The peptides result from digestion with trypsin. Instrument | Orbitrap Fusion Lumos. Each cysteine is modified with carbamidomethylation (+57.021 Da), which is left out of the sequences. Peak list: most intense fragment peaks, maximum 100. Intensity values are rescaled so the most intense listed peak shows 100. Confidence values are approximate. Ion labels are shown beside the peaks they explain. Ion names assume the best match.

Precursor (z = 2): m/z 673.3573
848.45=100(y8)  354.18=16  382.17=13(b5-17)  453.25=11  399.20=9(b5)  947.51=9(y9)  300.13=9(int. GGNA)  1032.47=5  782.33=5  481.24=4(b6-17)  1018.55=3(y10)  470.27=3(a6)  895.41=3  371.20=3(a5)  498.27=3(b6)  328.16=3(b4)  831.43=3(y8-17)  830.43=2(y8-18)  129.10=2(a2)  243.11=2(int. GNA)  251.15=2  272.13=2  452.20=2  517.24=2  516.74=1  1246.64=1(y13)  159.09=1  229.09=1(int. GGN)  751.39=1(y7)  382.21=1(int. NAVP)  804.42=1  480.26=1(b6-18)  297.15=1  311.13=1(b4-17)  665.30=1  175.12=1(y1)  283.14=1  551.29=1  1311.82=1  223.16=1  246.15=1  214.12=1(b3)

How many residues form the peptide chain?
14 amino acid residues.

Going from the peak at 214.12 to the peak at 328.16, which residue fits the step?
Observed 114.04, residue mass 114.04, matched to asparagine (N).

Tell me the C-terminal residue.
R, arginine.

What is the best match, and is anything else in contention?
- VGGNAVPTTSSISR, probability 99%

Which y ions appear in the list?
y1, y7, y8, y9, y10 and y13.

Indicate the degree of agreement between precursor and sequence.
The computed m/z is 673.3571; the error is therefore +0.2 ppm.

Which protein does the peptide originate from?
Hypothetical lipoprotein (Fjoh_0405, A5FMX3), residues 32 to 45.

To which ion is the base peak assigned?
The ion at m/z 848.45 is y8, corresponding to the last 8 residues (PTTSSISR), charge 1+.